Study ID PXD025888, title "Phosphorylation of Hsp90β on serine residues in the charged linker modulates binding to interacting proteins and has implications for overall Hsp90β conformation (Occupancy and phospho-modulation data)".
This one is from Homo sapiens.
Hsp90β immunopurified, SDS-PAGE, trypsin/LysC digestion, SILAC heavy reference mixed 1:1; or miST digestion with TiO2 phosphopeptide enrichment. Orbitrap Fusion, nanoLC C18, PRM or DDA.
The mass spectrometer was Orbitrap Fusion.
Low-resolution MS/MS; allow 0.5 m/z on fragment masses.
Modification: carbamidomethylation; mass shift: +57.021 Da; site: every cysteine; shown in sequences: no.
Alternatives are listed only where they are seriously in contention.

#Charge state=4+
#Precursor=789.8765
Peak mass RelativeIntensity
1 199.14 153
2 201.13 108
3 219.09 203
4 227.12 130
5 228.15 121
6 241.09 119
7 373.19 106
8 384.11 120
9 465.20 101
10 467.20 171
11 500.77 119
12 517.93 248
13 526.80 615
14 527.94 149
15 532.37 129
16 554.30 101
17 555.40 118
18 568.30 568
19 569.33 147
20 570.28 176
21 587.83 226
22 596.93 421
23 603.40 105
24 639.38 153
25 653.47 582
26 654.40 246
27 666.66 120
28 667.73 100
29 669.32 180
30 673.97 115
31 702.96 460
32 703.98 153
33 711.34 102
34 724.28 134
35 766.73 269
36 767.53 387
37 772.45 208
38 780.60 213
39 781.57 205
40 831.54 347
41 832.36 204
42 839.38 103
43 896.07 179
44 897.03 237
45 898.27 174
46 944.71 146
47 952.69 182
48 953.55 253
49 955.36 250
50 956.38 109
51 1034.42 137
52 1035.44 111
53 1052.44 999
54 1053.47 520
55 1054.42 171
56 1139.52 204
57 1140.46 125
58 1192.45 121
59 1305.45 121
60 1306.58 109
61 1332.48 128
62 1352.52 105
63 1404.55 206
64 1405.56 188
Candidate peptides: {"VDLHTSGEHSELVQEENLSPGTQTPSNDK(+8.01)": "high"}
Modifications: a heavy SILAC label on K29; Calculated mass: 3155.4734 Da; Intensity explained: 56%; From protein: Zinc finger protein 281 (ZNF281, Q9Y2X9); Protein positions: 633-661; Species: Homo sapiens; Order not shown by the fragments: V1-H4, T5-E8, H9-S10, N17-L18, G21-Q23, P25-S26, N27-K29
Ions assigned:
384.11  y3
568.30  y5
669.32  y6
955.36  y9
1052.44  y10
526.80  y10(2+)
1139.52  y11
570.28  y11(2+)
465.20  b4
839.38  b8
532.37  b10(2+)
1192.45  b11
596.93  b11(2+)
1305.45  b12
1404.55  b13
702.96  b13(2+)
766.73  b14(2+)
831.54  b15(2+)
896.07  b16(2+)
1034.42  y10-18
653.47  b12(2+) or b6
569.33  y5 isotope
956.38  y9 isotope
1035.44  y10-18 isotope
1053.47  y10 isotope
1140.46  y11 isotope
1306.58  b12 isotope
1405.56  b13 isotope